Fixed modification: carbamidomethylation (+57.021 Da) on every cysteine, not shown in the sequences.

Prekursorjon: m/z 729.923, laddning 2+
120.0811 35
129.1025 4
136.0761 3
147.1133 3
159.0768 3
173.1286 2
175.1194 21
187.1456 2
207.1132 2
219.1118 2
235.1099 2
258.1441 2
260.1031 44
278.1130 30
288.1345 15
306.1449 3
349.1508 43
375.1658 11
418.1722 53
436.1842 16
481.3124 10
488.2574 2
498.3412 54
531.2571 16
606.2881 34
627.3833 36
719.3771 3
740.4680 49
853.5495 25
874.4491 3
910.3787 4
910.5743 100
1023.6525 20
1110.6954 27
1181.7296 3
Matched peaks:
mz,ion
175.1194,y1 +R
498.3412,y4 +PLL
627.3833,y5 +E
740.4680,y6 +I
853.5495,y7 +L
910.5743,y8 +G
1023.6525,y9 +L
1110.6954,y10 +S
1181.7296,y11 +A
278.1130,b2 +[Carbamyl]-SF
349.1508,b3 +A
436.1842,b4 +S
606.2881,b6 +LG
719.3771,b7 +L
481.3124,y4-NH3
260.1031,b2-H2O
418.1722,b4-H2O
531.2571,b5-H2O
159.0768,int(AS)
219.1118,int(FA)
258.1441,int(SLG)
288.1345,int(FAS-H2O)
306.1449,int(FAS)
120.0811,imm. F
Candidate peptides:
1. [Carbamyl]-SFASLGLIEPLLR: probable, 90%
Monoisotopic mass: 1457.8242 Da
Explained intensity: 94%
Protein: DEAD-box ATP-dependent RNA helicase RhpA (DM43_2057, A0AA88Z4B9)
Position in protein: 2-14

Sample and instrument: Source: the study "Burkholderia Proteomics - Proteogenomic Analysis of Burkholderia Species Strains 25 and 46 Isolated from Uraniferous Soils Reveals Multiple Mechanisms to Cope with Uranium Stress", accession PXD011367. Taxon: Burkholderia sp. H5.7(2011). Recorded for this sample: strain: SRS-46; genome: SAMN08567954; material: cells; treatment: untreated (no uranium); dose: 0 µM uranium; time: 1 day; medium: 4 M medium with 0.04% yeast extract. Protease used: trypsin. These spectra were measured on Q Exactive.